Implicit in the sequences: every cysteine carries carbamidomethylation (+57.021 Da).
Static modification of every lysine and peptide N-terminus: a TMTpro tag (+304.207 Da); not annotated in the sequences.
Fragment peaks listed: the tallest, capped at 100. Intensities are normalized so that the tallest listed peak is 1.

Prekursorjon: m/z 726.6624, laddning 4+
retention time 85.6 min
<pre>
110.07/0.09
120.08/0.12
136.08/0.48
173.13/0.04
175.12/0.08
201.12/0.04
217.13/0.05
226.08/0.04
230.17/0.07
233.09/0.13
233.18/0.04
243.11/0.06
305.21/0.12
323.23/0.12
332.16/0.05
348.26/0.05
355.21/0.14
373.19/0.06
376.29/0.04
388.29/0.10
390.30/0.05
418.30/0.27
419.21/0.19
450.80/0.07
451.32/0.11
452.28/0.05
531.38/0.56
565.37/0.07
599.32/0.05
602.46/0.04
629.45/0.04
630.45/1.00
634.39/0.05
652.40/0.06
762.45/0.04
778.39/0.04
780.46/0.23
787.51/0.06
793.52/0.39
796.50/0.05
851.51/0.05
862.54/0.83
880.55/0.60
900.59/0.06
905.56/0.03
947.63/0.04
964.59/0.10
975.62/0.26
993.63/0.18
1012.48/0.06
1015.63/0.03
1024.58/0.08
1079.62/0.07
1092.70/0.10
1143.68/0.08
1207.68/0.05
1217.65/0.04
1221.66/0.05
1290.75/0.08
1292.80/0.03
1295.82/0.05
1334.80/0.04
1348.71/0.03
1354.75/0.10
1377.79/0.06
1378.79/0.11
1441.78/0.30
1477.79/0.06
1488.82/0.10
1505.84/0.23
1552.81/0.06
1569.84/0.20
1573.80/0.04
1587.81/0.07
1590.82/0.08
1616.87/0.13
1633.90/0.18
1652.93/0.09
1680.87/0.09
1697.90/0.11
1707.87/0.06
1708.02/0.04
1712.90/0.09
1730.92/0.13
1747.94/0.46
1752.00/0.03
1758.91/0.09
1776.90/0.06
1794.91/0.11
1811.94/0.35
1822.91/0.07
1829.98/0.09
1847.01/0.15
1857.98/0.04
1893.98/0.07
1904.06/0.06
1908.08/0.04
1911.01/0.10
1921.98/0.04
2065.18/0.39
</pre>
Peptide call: ILVYSLVNQQSFQDIKPM[Oxidation]R (0.95)
Modifications: oxidation on M18
Formula: C119[13C]14H217N29[15N]4O36S
Backbone bonds with an ion: 17 of 18
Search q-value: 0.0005
Cleavage: one end was not made by the enzyme
Ion assignments: 630.45 = b3, 862.54 = b5-18, 880.55 = b5, 531.38 = b2, 136.08 = Y immonium, 1747.94 = y12-64, 793.52 = b4, 1811.94 = y12, 1441.78 = y9, 418.30 = b1, 975.62 = b6-18, 1505.84 = y10-64, 1569.84 = y10, 419.21 = y3, 1633.90 = y11-64, 993.63 = b6, 1847.01 = y13-64, 355.21 = y3-64, 305.21 = intact tag, 120.08 = F immonium, 1697.90 = y11, 1794.91 = y12-17, 1092.70 = b7, 1354.75 = y8, 964.59 = y5, 1911.01 = y13, 1680.87 = y11-17, 1290.75 = y8-64, 1143.68 = y7-64, 175.12 = y1, 1079.62 = y6, 1893.98 = y13-17, 1377.79 = y9-64, 243.11 = int NQ, 1552.81 = y10-17, 900.59 = y5-64, 787.51 = y4-64, 851.51 = y4, 390.30 = a1, 1207.68 = y7, 173.13 = int SL-28, 1334.80 = b9, 201.12 = int SL, 602.46 = a3

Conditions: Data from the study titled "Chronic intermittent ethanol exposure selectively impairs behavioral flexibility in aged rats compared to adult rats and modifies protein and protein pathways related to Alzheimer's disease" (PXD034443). The sample was prepared from Rattus norvegicus. Recorded for this sample: material: hippocampus; time: aged (70 weeks old at start); tmt mix: ethanol gavage and water gavage rats; fraction: 3. Digestion: trypsin. Source instrument: Q Exactive HF.